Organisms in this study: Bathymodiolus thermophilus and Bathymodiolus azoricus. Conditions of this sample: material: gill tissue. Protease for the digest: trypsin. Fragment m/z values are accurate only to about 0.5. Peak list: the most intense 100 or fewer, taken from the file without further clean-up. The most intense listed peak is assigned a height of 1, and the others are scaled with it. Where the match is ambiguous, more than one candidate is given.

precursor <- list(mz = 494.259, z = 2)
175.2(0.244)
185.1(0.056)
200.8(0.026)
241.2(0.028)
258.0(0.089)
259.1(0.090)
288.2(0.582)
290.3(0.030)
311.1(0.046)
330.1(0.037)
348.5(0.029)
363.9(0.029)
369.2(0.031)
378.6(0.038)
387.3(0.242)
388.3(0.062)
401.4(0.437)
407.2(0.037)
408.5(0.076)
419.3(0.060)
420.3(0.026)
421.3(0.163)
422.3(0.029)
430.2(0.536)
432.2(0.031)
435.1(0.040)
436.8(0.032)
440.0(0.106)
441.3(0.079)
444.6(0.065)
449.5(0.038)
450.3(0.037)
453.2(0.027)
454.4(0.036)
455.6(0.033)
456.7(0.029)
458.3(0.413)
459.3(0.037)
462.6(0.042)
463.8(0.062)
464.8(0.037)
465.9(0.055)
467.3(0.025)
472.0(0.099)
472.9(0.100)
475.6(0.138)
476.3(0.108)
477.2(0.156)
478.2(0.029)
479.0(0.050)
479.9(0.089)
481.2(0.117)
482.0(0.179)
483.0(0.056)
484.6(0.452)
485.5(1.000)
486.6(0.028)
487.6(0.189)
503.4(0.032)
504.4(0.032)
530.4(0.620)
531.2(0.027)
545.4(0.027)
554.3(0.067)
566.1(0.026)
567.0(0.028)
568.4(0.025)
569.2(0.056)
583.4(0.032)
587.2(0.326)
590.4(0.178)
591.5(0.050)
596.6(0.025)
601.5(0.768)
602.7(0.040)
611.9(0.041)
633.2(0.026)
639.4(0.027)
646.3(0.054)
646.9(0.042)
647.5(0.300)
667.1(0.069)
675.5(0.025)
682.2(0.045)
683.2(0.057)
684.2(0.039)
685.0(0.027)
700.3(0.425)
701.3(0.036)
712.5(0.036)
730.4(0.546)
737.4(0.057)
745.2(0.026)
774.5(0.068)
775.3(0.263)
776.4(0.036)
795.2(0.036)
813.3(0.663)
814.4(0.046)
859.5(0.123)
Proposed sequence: GAEEAEIIR
Match confidence: near certain, 99%
Next best: none in contention
PTMs: none
Elemental formula: C41H70N12O16
Cleavages seen: 7 of 8
Fragment ions: y1 (175.2), y2 (288.2), y3 (401.4), y4 (530.4), y5 (601.5), y6 (730.4), y7 (859.5), b3 (258.0), b4 (387.3), b5 (458.3), b6 (587.2), b7 (700.3), b8 (813.3), y5-18 (583.4), y7-18^2+ (421.3), b4-18 (369.2), y7^2+ or a5 (430.2), p-18^2+ (485.5), b4 isotope (388.3), b5 isotope (459.3), y4 isotope (531.2), b7 isotope (701.3), b8 isotope (814.4)